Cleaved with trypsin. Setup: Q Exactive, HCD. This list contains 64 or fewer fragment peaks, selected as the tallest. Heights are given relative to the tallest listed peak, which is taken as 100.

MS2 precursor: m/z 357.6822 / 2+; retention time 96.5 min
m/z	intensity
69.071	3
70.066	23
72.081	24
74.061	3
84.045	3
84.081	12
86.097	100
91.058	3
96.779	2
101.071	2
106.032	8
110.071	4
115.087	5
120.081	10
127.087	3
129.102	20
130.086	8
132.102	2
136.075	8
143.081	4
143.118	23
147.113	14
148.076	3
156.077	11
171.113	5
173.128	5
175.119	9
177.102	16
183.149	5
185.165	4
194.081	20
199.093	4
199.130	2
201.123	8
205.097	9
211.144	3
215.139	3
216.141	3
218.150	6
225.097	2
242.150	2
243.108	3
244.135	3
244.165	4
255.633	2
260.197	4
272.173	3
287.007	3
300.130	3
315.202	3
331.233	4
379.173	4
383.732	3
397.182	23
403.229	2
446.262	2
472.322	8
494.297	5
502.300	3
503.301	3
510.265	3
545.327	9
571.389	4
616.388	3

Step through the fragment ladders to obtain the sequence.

The precursor at m/z 357.6822 with charge 2+ has a neutral mass of 713.350 Da.

For the y series, read from the C-terminus and start from water plus a proton (19.018):
y1 156.077: +137.059 = H
y2 243.108: +87.031 = S
y3 300.130: +57.022 = G
y4 397.182: +97.052 = P
y5 510.265: +113.083 = L/I
How far from the last y ion to MH+? 204.09 = a gap that fits F + G (order open)

Result: <gap 204.09>LPGSH, incomplete where a mass is shown. Read L as L or I.

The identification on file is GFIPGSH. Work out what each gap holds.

204.09 Da is GF, whose residues add up to 204.090.
Total: 713.350 Da calculated, 713.350 Da from the precursor.

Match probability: 95%
Interpreted peaks: imm. L/I at 86.097; imm. P at 70.066; y_4 at 397.182; a_2 at 177.102; y_1 at 156.077; imm. F at 120.081; b_2 at 205.097; internal IP-CO at 183.149; y_4-H2O at 379.173; imm. H at 110.071; y_4++ at 199.093; y_2 at 243.108; y_3 at 300.130; y_5 at 510.265; internal IP at 211.144; y_2-H2O at 225.097; y_5++ at 255.633